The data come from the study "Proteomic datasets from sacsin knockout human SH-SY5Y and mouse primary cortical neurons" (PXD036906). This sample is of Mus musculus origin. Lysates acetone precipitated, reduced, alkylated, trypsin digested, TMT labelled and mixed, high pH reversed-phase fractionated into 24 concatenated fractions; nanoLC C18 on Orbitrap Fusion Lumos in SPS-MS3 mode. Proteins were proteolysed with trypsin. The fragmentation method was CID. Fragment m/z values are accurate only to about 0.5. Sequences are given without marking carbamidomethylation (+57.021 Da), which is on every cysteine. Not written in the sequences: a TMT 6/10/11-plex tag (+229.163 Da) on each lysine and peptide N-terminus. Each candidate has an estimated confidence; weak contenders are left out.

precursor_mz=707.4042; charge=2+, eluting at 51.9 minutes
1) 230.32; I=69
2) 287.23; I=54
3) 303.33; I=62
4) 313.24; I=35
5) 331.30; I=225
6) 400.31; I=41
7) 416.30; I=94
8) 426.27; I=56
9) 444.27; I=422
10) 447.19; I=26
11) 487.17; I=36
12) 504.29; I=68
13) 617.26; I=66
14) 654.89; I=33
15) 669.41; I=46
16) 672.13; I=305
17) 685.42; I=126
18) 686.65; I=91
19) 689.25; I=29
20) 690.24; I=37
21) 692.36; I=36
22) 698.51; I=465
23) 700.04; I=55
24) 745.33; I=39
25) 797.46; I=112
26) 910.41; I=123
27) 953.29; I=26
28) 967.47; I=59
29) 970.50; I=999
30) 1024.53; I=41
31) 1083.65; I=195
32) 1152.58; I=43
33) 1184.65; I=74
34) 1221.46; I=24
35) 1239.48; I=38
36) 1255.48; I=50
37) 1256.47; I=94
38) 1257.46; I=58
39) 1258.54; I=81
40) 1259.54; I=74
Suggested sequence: TLPQQLGGQSR
Match probability: 0.99
PTMs: only the fixed ones
Molecular formula: C57[13C]4H105N18[15N]O19
Theoretical neutral mass: 1412.7939 Da
Precursor error: -0.0 ppm
Share of listed intensity explained: 70%
Bond coverage: 9 of 10
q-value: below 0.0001
From protein: Cytosolic carboxypeptidase 1 (Agtpbp1, Q641K1)
Position in protein: 499-509
Protein's organism: Mus musculus
Observed mass: 1412.794 Da
Residues the ladder does not order: P3-Q4
What each peak is: 447.19 y4 | 504.29 y5 | 617.26 y6 | 745.33 y7 | 970.50 y9 | 1083.65 y10 | 331.30 b1 | 444.27 b2 | 669.41 b4 | 797.46 b5 | 910.41 b6 | 967.47 b7 | 1024.53 b8 | 1152.58 b9 | 1239.48 b10 | 487.17 y5-NH3 | 426.27 b2-H2O | 303.33 a1 | 416.30 a2 | 698.51 precursor-H2O²⁺